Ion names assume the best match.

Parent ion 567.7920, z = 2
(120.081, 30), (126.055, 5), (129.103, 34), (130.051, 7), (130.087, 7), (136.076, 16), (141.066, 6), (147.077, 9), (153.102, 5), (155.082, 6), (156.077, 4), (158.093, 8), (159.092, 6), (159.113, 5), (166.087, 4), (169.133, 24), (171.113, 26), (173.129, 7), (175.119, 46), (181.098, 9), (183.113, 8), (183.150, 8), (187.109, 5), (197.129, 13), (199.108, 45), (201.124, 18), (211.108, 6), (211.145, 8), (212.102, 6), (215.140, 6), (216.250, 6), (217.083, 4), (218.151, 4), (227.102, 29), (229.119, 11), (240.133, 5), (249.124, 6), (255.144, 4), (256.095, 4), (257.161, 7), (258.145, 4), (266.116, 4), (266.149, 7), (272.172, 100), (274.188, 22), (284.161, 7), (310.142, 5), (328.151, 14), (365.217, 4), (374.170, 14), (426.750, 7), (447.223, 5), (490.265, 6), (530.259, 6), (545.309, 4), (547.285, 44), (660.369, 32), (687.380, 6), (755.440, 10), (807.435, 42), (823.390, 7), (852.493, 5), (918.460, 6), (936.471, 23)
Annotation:
| m/z | ion |
|---|---|
| 120.081 | imm(F) |
| 158.093 | y1-NH3 |
| 171.113 | a2 |
| 175.119 | y1 |
| 181.098 | b2-H2O |
| 199.108 | b2 |
| 201.124 | int(EV-CO) |
| 211.108 | int(EV-H2O) |
| 217.083 | int(SE) |
| 227.102 | int(PE) |
| 229.119 | int(EV) |
| 240.133 | int(IGS-H2O) |
| 257.161 | y2-NH3 |
| 258.145 | int(IGS) |
| 274.188 | y2 |
| 310.142 | b3-H2O |
| 328.151 | b3 |
| 374.170 | int(PEF) |
| 447.223 | int(EFIG) |
| 490.265 | y4 |
| 530.259 | y5-NH3 |
| 547.285 | y5 |
| 660.369 | y6 |
| 807.435 | y7 |
Candidates:
#1 TPEFIGSEVR 0.99
Modified residues: none | Precursor error: -2.0 ppm | Stretches of unproven order: T1-P2, S7-E8

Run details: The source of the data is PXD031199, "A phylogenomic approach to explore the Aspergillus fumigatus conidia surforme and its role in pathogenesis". Cleaved with trypsin. Mass spectrometer used: Q Exactive HF.